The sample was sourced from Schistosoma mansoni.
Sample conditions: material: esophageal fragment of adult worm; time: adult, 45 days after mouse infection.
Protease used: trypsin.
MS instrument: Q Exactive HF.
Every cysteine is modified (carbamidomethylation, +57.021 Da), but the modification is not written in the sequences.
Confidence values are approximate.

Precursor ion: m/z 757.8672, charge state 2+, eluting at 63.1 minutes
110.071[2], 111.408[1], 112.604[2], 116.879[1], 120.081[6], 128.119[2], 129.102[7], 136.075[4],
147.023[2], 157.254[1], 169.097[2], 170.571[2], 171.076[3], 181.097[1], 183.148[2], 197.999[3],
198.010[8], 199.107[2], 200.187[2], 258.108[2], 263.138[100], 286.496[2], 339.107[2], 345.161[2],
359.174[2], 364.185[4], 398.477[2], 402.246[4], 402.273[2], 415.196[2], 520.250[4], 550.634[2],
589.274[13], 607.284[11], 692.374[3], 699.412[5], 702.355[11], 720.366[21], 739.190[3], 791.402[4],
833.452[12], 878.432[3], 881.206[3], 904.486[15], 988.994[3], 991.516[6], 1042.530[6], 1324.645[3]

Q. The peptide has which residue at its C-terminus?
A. Phenylalanine, written F.

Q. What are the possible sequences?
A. LPDGHSIIASCTPF (confidence 99%)

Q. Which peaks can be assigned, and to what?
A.
263.138  y2
364.185  y3
520.250  b5
607.284  b6
720.366  b7
833.452  b8
904.486  b9
991.516  b10
589.274  b6-H2O
702.355  b7-H2O
183.148  a2
692.374  a7
181.097  internal TP-H2O
199.107  internal TP
110.071  Imm-H
120.081  Imm-F

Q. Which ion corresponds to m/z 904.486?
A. The annotation at m/z 904.486 is b9, which stands for the first 9 residues (LPDGHSIIA), charge 1+.